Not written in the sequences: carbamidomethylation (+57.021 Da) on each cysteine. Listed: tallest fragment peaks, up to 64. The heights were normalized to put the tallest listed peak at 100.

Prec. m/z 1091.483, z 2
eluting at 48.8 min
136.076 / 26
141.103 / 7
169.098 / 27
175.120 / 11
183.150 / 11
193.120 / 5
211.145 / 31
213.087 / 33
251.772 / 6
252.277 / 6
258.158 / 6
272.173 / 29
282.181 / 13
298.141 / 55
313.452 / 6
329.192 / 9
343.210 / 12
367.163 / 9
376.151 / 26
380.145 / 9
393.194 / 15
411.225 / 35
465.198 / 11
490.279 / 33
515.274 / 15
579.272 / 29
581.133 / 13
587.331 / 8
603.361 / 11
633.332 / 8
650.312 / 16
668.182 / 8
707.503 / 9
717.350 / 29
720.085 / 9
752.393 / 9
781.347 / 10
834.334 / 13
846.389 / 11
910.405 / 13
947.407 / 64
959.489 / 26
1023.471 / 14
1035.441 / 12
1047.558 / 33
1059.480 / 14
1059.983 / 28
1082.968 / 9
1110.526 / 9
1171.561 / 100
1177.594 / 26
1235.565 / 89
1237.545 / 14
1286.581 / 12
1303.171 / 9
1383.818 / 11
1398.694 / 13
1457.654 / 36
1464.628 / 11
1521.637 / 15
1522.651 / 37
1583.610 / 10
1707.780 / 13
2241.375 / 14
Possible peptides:
- LPAESYGNDPDIEMAWAM(ox)R, probability 0.99
Molecular formula: C94H140N24O32S2
Intensity explained: 60%
Backbone bonds with an ion: 13 of 18
From protein: Protein PBDC1 (PBDC1, Q9BVG4)
Measured neutral mass: 2180.951 Da
Order taken from the database: L1-P2, S5-Y6, N8-D9, P10-D11, A17-M18
Fragment assignments:
  136.076 immonium Y
  175.120 y1
  183.150 a2
  211.145 b2
  258.158 y2-CH4SO
  282.181 b3
  298.141 int PAE
  329.192 y3-CH4SO
  380.145 int ESY
  393.194 y3
  411.225 b4
  515.274 y4-CH4SO
  579.272 y4
  650.312 y5
  717.350 y6-CH4SO
  781.347 y6
  834.334 y14-NH3++
  846.389 y7-CH4SO
  910.405 y7
  947.407 b9
  1023.471 y8
  1059.480 prec-CH4SO++
  1059.983 prec-CH4SO++ isotope
  1082.968 prec-NH3++
  1171.561 y10-CH4SO
  1235.565 y10
  1286.581 y11-CH4SO
  1457.654 y13-CH4SO
  1464.628 y12
  1521.637 y13

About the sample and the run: Biological source: Homo sapiens. Fragmentation used: HCD.